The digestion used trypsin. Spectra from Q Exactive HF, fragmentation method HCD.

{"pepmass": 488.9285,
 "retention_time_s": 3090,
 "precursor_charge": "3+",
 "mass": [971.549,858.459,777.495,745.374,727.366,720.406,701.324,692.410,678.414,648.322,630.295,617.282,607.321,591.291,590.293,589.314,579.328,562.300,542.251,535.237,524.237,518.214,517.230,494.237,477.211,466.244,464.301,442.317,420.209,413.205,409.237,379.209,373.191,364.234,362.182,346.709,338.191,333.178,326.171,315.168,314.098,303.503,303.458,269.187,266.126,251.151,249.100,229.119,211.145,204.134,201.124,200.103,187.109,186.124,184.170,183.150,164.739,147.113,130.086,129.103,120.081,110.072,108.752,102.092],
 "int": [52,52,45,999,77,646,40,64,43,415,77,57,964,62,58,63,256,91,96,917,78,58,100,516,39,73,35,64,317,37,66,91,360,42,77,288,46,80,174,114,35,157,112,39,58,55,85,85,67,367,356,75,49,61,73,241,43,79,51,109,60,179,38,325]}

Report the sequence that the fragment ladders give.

Precursor at m/z 488.9285 and 3+, hence neutral mass 1463.764 Da.

Series: y; read from: C-terminus; start: water plus a proton (19.018):
y1 147.113: +128.095 = K
y2 204.134: +57.021 = G
y3 333.178: +129.044 = E
y4 420.209: +87.031 = S
y5 535.237: +115.028 = D
y6 648.322: +113.085 = L/I
y7 745.374: +97.052 = P
y8 858.459: +113.085 = L/I
y9 971.549: +113.090 = L/I
Spacing between the final y ion and MH+: 493.22 = unidentified residues

b ladder (N-terminus first), start = proton (1.007):
b2 229.119: +228.112 = a mass that would fit D + L/I, or E + V, or M + P
b4 494.237: +265.118 = a mass that would fit H + Q
b5 607.321: +113.084 = L/I
b6 720.406: +113.085 = L/I

Sequence with mass gaps: <gap 228.112><gap 265.118>LLPLDSEGK. L stands for leucine or isoleucine, which have the same mass.

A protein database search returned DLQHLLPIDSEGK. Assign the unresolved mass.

228.112 Da is DL, whose residues add up to 228.111.
265.118 Da is QH, whose residues add up to 265.117.
Its calculated mass is 1463.762 Da, and the precursor gives 1463.764.

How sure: very strong
Assignments:
745.374	y7
607.321	b5
535.237	y5
720.406	b6
494.237	b4
648.322	y6
204.134	y2
373.191	y7++
201.124	a2
420.209	y4
579.328	a5
183.150	int LP-CO
110.072	imm H
326.171	int PID
315.168	y3-H2O
129.103	y1-H2O
517.230	y5-H2O
542.251	int PIDSE
379.209	int LQH
229.119	b2
333.178	y3
147.113	y1
727.366	y7-H2O
466.244	a4
211.145	int LP
409.237	b7++
692.410	a6
589.314	b5-H2O
186.124	y2-H2O
518.214	y5-NH3
266.126	int QH
590.293	b5-NH3
251.151	int HL
971.549	y9
858.459	y8
130.086	y1-NH3
187.109	y2-NH3
364.234	int HLL
477.211	b4-NH3
413.205	int PIDS